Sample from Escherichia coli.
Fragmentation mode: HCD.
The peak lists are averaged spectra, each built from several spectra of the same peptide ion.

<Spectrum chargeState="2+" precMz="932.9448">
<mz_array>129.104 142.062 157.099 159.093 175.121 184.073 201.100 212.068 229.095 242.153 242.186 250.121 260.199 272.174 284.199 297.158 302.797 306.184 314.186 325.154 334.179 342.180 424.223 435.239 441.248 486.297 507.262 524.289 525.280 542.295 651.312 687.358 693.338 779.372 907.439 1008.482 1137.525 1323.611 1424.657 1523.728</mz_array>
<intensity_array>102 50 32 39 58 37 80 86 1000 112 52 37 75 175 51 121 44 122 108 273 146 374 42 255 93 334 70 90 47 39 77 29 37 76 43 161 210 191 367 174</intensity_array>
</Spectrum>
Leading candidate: (cam)-NGLVTWETQQTDYPR (near certain)
Molecular formula: C81H121N23O28 | Share of listed intensity explained: 73% | Bonds covered: 12 of 14 | Protein's organism: Escherichia coli | Residues whose order the peaks leave open: N1-G2, T11-D12
Peak labels: 175.121 -> y1+; 272.174 -> y2+; 435.239 -> y3+; 651.312 -> y5+; 779.372 -> y6+; 907.439 -> y7+; 1008.482 -> y8+; 1137.525 -> y9+; 1323.611 -> y10+; 1424.657 -> y11+; 1523.728 -> y12+; 229.095 -> b2+; 342.180 -> b3+; 441.248 -> b4+; 542.295 -> b5+; 212.068 -> b2-NH3+; 325.154 -> b3-NH3+; 424.223 -> b4-NH3+; 524.289 -> b5-H2O+; 201.100 -> a2+; 314.186 -> a3+; 159.093 -> imm(W)